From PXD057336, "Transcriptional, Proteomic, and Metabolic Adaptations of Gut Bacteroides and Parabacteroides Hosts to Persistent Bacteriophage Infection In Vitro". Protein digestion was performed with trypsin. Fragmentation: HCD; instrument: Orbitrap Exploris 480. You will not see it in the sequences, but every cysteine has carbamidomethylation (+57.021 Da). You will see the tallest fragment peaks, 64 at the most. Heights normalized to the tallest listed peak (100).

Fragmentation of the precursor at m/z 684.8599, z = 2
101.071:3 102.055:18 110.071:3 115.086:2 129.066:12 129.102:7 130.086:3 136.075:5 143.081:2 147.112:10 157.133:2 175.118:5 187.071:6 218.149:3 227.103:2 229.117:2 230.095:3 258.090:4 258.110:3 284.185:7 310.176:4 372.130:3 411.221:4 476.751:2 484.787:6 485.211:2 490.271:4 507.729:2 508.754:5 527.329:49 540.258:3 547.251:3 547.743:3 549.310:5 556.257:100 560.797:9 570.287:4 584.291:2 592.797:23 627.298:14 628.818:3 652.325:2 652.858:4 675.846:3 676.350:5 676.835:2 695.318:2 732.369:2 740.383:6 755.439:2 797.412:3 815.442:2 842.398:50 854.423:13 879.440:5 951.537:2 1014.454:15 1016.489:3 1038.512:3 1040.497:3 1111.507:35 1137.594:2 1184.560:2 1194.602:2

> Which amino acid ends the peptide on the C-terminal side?
The residue is arginine (R).

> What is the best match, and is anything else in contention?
{"AAEEGRLDPVVGR": "90%"}

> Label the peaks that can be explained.
b8 842.398; y5 527.329; imm(E) 102.055; y9^2 484.787; y1 175.118; y10^2 549.310; precursor-17^2 676.350; b10 1038.512; a2 115.086; b11 1137.594; b12 1194.602; b2 143.081; y7 755.439; y9-17 951.537
Probably mixed in: AGEPCNLSETYK [z=2] - b2 129.066; y1 147.112; b3 258.110; y2 310.176; y3 411.221; y5 627.298; y6 740.383; y7 854.423; y8 1014.454; y9 1111.507